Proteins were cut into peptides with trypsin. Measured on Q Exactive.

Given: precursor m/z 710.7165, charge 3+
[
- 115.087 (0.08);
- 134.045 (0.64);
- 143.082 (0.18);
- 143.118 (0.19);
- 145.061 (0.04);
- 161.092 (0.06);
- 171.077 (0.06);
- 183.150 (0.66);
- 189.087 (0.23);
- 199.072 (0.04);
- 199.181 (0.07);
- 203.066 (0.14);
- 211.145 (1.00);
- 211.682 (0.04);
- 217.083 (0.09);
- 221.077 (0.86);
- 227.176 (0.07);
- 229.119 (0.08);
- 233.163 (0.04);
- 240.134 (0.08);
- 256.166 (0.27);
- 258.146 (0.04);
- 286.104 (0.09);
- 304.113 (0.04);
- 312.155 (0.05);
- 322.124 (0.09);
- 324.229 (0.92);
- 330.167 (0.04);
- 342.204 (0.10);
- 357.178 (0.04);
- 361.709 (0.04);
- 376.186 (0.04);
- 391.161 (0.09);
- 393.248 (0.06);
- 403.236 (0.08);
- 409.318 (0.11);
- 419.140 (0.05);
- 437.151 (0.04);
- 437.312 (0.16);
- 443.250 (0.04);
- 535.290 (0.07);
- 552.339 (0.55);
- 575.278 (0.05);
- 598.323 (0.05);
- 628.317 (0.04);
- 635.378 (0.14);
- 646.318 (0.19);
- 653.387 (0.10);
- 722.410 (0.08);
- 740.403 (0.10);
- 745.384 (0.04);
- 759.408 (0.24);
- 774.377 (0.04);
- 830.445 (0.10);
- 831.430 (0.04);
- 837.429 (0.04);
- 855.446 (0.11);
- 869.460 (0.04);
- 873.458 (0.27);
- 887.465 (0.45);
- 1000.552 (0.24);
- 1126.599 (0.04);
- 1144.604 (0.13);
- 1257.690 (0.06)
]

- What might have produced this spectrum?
  1. AALFDQLAGISGIPILLDTSD, secure, 99%

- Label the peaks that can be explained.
  134.045 is y1; 221.077 is y2; 322.124 is y3; 437.151 is y4; 873.458 is y8; 143.082 is b2; 256.166 is b3; 403.236 is b4; 646.318 is b6; 759.408 is b7; 830.445 is b8; 887.465 is b9; 1000.552 is b10; 1144.604 is b12; 1257.690 is b13; 203.066 is y2-H2O; 304.113 is y3-H2O; 419.140 is y4-H2O; 855.446 is y8-H2O; 628.317 is b6-H2O; 869.460 is b9-H2O; 1126.599 is b12-H2O; 115.087 is a2; 145.061 is int(SG); 161.092 is int(TS-CO); 171.077 is int(TS-H2O); 183.150 is int(IP-CO); 189.087 is int(TS); 199.072 is int(DT-H2O); 199.181 is int(IL-CO); 211.145 is int(IP); 217.083 is int(DT); 227.176 is int(IL); 229.119 is int(LD); 240.134 is int(GIS-H2O); 258.146 is int(GIS); 312.155 is int(LDT-H2O); 324.229 is int(IPI); 330.167 is int(LDT); 342.204 is int(LLD); 357.178 is int(DQL); 376.186 is int(LFD); 391.161 is int(FDQ); 437.312 is int(IPIL); 443.250 is int(LLDT); 552.339 is int(PILLD); 653.387 is int(PILLDT)

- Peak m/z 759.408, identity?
  Ion b7 is the peak at m/z 759.408: the first 7 residues (AALFDQL), charge 1+.

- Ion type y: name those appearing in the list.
  y1, y2, y3, y4 and y8.

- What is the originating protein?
  NAD-dependent malic enzyme 1 (mleA, P54572), residues 168 to 188.

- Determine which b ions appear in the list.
  b2, b3, b4, b6, b7, b8, b9, b10, b12 and b13.